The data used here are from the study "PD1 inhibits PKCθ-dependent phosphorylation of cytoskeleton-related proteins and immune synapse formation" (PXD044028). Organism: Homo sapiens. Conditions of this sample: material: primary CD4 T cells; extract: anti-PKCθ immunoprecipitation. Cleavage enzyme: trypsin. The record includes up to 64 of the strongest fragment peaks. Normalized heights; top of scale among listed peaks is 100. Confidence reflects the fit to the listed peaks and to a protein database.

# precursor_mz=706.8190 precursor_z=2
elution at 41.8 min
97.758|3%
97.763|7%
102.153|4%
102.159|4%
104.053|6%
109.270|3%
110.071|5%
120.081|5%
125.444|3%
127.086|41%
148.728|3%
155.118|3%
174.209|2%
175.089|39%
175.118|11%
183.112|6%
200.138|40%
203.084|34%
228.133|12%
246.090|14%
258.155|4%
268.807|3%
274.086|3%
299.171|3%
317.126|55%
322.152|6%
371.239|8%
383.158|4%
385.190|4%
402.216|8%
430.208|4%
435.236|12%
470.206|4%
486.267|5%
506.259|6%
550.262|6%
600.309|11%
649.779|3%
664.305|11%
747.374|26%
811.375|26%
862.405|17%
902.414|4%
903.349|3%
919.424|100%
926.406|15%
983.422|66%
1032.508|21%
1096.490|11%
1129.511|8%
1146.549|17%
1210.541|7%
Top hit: AMNLGDFNDIM[+15.9949]R
Assignment confidence: 0.99
Runners-up: none found
PTMs: oxidation on M11; Elemental formula: C58H93N17O20S2; Error: +0.7 ppm; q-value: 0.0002; Protein: Trinucleotide repeat-containing gene 6B protein (TNRC6B, Q9UPQ9); Protein positions: 1101-1112; Species: Homo sapiens; Neutral mass: 1411.623 Da; Order not fixed by the main ion series: A1-M2
Peak assignments:
- imm M, 104.053
- imm F, 120.081
- a2, 175.089
- y1, 175.118
- int NL-CO, 200.138
- b2, 203.084
- int NL, 228.133
- int MN, 246.090
- y2-CH4SO, 258.155
- b3, 317.126
- y2, 322.152
- y3-CH4SO, 371.239
- a4, 402.216
- b4, 430.208
- y3, 435.236
- b5-NH3, 470.206
- y4-CH4SO, 486.267
- y4, 550.262
- y5-CH4SO, 600.309
- y5, 664.305
- y6-CH4SO, 747.374
- y6, 811.375
- y7-CH4SO, 862.405
- y8-CH4SO, 919.424
- y7, 926.406
- y8, 983.422
- y9-CH4SO, 1032.508
- y9, 1096.490
- y10-CH4SO, 1146.549
- y10, 1210.541